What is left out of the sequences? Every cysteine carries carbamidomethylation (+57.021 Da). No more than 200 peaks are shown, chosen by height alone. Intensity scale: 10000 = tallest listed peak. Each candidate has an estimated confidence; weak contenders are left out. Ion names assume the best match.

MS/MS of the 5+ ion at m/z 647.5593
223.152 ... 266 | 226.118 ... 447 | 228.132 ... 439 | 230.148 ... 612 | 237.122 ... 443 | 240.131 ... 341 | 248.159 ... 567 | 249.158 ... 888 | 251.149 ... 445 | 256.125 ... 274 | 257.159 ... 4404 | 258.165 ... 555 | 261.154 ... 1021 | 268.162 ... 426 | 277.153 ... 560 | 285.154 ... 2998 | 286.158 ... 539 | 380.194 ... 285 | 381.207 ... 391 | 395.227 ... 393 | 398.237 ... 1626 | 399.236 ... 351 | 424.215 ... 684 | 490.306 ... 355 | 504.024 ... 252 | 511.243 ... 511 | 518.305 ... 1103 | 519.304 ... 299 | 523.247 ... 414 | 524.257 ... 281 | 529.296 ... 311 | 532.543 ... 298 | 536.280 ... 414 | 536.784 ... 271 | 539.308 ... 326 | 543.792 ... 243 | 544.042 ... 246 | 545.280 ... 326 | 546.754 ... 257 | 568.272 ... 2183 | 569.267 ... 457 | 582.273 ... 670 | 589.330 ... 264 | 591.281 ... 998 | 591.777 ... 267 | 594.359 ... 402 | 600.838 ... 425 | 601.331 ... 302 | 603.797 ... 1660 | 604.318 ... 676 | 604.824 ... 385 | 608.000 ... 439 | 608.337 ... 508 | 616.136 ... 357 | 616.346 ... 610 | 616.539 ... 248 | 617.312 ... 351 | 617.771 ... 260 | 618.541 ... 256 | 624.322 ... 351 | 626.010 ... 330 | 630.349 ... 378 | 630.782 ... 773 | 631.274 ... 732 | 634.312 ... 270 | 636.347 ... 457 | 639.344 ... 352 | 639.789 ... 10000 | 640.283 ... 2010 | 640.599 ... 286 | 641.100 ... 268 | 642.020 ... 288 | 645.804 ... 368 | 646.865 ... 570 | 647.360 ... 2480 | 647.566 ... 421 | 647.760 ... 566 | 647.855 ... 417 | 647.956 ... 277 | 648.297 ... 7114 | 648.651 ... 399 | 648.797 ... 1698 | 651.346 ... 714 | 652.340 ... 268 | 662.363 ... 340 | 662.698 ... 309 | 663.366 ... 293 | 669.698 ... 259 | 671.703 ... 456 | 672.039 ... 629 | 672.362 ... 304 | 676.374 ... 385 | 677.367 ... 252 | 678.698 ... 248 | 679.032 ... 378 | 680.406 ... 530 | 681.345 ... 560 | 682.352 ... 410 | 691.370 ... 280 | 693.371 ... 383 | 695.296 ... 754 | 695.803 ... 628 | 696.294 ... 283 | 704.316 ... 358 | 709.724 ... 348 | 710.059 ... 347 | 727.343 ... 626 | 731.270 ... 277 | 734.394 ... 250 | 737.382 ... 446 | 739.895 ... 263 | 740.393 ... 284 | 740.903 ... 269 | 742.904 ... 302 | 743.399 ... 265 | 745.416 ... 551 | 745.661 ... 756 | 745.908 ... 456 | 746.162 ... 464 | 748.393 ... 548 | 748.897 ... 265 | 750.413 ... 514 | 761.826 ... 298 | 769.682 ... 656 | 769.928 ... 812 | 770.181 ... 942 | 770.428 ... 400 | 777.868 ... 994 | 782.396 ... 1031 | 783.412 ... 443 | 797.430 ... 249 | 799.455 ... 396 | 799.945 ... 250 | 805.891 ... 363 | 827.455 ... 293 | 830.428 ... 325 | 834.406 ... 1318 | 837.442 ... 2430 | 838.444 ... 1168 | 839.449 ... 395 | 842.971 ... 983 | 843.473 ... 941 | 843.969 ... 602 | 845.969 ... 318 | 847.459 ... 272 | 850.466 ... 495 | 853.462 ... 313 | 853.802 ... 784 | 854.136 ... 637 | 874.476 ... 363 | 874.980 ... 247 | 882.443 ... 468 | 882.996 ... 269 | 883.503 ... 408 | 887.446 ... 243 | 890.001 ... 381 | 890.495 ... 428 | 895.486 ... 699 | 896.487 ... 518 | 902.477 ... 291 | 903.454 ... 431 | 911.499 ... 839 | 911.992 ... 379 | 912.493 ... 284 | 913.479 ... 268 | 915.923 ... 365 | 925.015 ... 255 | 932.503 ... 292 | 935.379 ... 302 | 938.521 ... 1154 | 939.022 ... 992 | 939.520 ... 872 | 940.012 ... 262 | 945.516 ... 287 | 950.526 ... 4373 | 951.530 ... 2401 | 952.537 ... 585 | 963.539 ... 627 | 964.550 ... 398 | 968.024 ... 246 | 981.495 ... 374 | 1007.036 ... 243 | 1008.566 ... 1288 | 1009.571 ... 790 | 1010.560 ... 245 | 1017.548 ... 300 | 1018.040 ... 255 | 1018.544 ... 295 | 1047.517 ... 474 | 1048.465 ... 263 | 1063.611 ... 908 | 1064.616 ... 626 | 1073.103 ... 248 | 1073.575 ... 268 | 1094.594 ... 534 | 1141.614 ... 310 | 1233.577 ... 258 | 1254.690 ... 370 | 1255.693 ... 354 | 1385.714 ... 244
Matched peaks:
m/z 248.16: y2+ +TK
m/z 395.23: y3+ +F
m/z 651.35: y5+ +QQ
m/z 750.41: y6+ +V
m/z 837.44: y7+ +S
m/z 950.53: y8+ +L
m/z 1063.61: y9+ +I
m/z 600.84: y10++ +H
m/z 693.37: y12++ +GQ
m/z 742.90: y13++ +V
m/z 799.46: y14++ +L
m/z 842.97: y15++ +S
m/z 911.50: y16++ +H
m/z 608.00: y16+++
m/z 1073.10: y19++ +PLL
m/z 853.46: y23+++
m/z 256.13: b3+ +GTP
m/z 676.37: b7+
m/z 545.28: b11++
m/z 925.02: b18++
m/z 1017.55: b20++ +GQ
m/z 678.70: b20+++
m/z 230.15: y2-H2O+
m/z 634.31: y5-NH3+
m/z 734.39: y13-NH3++
m/z 536.28: b11-H2O++
m/z 228.13: a3+
m/z 268.16: int PGL
m/z 285.15: int VGQ
m/z 398.24: int LVGQ
m/z 518.31: int PGLLH
m/z 286.16: int VGQ iso1
m/z 519.30: int PGLLH iso1
m/z 536.78: b11-H2O++ iso1
m/z 608.34: y16+++ iso1
m/z 679.03: b20+++ iso1
m/z 838.44: y7+ iso1
m/z 839.45: y7+ iso2
m/z 843.47: y15++ iso1
m/z 843.97: y15++ iso2
m/z 853.80: y23+++ iso1
m/z 854.14: y23+++ iso2
m/z 951.53: y8+ iso1
m/z 952.54: y8+ iso2
m/z 1064.62: y9+ iso1
Likeliest peptide: GTPGLLHPQTSPLLHSLVGQHILSVQQFTK (good, 90%)
Modified residues: none
Molecular formula: C147H237N41O41
Calculated mass: 3232.7721 Da
Bond coverage: 16 of 29
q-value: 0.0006
Measured neutral mass: 3232.760 Da
Peptide ends: one end was not made by the enzyme
Residues the ladder does not order: G1-P3, G4-H7, P8-S11, P12-L14, G19-Q20, T29-K30

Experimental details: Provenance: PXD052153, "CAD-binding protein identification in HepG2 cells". Sample origin: Homo sapiens. Experimental condition: strain: HepG2; material: cell lysate; genotype: stable expression of FLAG-tagged CAD; treatment: pull-down with bait FLAG-CAD; extract: anti-FLAG M2 affinity purification, on-bead tryptic digest. For digestion, trypsin was used. Instrument and fragmentation method: Q Exactive, HCD.